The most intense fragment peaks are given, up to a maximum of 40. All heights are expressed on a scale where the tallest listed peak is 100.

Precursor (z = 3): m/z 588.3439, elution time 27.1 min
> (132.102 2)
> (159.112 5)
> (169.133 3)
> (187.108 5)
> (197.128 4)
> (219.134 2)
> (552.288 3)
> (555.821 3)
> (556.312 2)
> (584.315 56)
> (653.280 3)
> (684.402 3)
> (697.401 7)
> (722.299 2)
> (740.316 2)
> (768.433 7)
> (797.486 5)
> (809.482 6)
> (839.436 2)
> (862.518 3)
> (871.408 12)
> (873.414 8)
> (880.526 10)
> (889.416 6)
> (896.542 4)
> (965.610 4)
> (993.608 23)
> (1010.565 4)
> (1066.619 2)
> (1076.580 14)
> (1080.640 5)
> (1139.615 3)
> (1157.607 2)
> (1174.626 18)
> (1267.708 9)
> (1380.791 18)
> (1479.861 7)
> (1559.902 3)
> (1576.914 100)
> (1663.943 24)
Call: VSPVLKENKAIPQSPR
Estimated confidence: 0.99
Not ruled out: none
PTMs: none; Calculated monoisotopic mass: 1762.0101 Da; From protein: Proprotein convertase subtilisin/kexin type 7 (PCSK7, Q16549); Taxon: Homo sapiens
Interpreted peaks: a2 = 159.112 | PV-CO internal = 169.133 | b2 = 187.108 | PV internal = 197.128 | y5 = 584.315 | y6 = 697.401 | y7 = 768.433 | y9 = 1010.565 | b10 = 1066.619 | y10 = 1139.615 | y11 = 1267.708 | y12 = 1380.791 | y13 = 1479.861 | y14 = 1576.914 | y15 = 1663.943

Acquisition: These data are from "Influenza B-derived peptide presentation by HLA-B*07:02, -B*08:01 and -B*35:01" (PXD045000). Sample from Homo sapiens. Sample details: strain: C1R.B*07:02; material: B-lymphoblastoid cells; genotype: transfected with HLA-B*07:02; treatment: uninfected; extract: HLA class I peptides immunopurified with W6/32 antibody; fraction: pool 1. Protease: none. Instrument = Q Exactive.